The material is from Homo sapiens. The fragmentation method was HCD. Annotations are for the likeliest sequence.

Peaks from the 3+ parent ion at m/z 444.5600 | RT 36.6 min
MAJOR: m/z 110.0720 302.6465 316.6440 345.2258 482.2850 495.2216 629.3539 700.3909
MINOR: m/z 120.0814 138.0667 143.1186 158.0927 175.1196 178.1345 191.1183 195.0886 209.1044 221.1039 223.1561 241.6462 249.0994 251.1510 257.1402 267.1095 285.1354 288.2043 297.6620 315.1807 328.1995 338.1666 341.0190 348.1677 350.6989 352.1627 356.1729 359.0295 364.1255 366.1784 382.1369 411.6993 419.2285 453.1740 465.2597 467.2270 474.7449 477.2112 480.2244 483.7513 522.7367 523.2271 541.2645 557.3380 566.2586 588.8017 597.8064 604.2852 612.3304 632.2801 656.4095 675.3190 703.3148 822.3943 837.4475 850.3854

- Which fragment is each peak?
  110.0720	H immonium
629.3539	y(5)
316.6440	b(5)++
482.2850	y(4)
700.3909	y(6)
345.2258	y(3)
495.2216	b(4)
241.6462	y(4)++
223.1561	a(2)
251.1510	b(2)
419.2285	y(7)++
175.1196	y(1)
352.1627	b(6)++
541.2645	y(9)++
597.8064	y(10)++
348.1677	b(3)-H2O
366.1784	b(3)
120.0814	F immonium
632.2801	b(5)
483.7513	y(8)++
267.1095	internal EH
474.7449	y(8)-H2O++
382.1369	internal DEH
703.3148	b(6)
350.6989	y(6)++
467.2270	a(4)
604.2852	a(5)
285.1354	internal FH
315.1807	y(5)++
850.3854	b(7)
465.2597	y(4)-NH3
249.0994	internal EH-H2O
837.4475	y(7)
209.1044	internal HA
453.1740	internal DEHA
158.0927	y(1)-NH3
822.3943	a(7)
195.0886	internal HG
522.7367	b(9)++
675.3190	a(6)
356.1729	internal HAF
612.3304	y(5)-NH3
288.2043	y(2)
364.1255	internal DEH-H2O
477.2112	b(4)-H2O
257.1402	internal FH-CO
328.1995	y(3)-NH3
588.8017	y(10)-H2O++

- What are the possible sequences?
  HLDEHAFHGLR - high, 99%